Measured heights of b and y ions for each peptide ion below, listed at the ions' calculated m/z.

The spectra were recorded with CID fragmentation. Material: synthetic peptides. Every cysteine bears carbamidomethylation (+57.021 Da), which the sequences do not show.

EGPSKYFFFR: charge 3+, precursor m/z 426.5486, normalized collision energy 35
161.597=1 (y2^2)
175.119=1 (y1)
187.071=1 (b2)
235.132=23 (y3^2)
284.124=1 (b3)
308.666=27 (y4^2)
322.187=29 (y2)
331.661=1 (b6^2)
371.156=1 (b4)
390.197=9 (y5^2)
405.195=2 (b7^2)
454.245=46 (y6^2)
469.256=100 (y3)
478.729=1 (b8^2)
497.761=7 (y7^2)
546.287=4 (y8^2)
552.263=1 (b9^2)
574.798=1 (y9^2)
616.324=11 (y4)
662.314=1 (b6)
779.388=1 (y5)

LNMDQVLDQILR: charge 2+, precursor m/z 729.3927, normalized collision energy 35
228.134=3 (b2)
288.203=9 (y2)
359.175=4 (b3)
379.232=2 (y6^2)
401.287=16 (y3)
428.766=2 (y7^2)
474.202=6 (b4)
492.795=2 (y8^2)
529.346=12 (y4)
550.309=5 (y9^2)
602.260=7 (b5)
644.373=28 (y5)
701.329=100 (b6)
757.457=25 (y6)
814.413=5 (b7)
856.525=7 (y7)
929.440=9 (b8)
984.584=7 (y8)
1057.498=53 (b9)
1099.611=8 (y9)
1170.582=5 (b10)
1230.651=12 (y10)
1283.666=11 (b11)
1344.694=2 (y11)

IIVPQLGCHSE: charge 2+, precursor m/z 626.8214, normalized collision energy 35
227.175=21 (b2)
235.092=1 (y2)
295.105=1 (y5^2)
326.244=15 (b3)
372.151=1 (y3)
415.677=1 (y7^2)
423.297=1 (b4)
464.203=48 (y8^2)
509.779=1 (b9^2)
513.737=35 (y9^2)
532.182=1 (y4)
551.355=1 (b5)
553.295=3 (b10^2)
570.279=1 (y10^2)
589.203=6 (y5)
664.439=4 (b6)
702.288=4 (y6)
721.461=1 (b7)
830.346=1 (y7)
881.491=2 (b8)
927.399=100 (y8)
1018.550=1 (b9)
1026.467=18 (y9)
1105.582=1 (b10)
1139.551=1 (y10)